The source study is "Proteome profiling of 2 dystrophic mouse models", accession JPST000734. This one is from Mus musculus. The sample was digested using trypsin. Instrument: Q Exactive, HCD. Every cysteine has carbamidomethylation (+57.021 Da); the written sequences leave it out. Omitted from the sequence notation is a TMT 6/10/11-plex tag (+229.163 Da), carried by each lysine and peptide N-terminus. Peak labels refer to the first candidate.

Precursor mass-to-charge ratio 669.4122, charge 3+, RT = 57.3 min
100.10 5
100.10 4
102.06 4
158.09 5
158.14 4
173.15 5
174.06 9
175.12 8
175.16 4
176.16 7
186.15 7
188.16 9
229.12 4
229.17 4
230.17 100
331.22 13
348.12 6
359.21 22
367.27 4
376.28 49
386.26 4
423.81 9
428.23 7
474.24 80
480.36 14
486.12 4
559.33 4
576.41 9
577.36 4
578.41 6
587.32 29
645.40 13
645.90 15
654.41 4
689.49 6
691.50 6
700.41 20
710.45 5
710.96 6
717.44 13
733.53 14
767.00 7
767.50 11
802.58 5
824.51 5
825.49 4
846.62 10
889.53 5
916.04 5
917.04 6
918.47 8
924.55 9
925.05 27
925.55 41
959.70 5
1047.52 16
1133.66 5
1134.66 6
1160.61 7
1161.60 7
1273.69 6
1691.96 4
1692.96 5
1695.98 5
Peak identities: 376.28 -> y1 | 733.53 -> y2 | 367.27 -> y2^2 | 846.62 -> y3 | 423.81 -> y3^2 | 959.70 -> y4 | 480.36 -> y4^2 | 918.47 -> b6 | 1047.52 -> b7 | 1160.61 -> b8 | 1273.69 -> b9 | 102.06 -> Imm-E | 230.17 -> cleaved tag | 1161.60 -> b8 M+1
Candidate peptides:
1. VVPEM(+31.99)TEILKK | 85%
Calculated monoisotopic mass: 2005.2102 Da
Intensity explained: 34%
Measured neutral mass: 2005.215 Da
Stretches of unproven order: V1-T6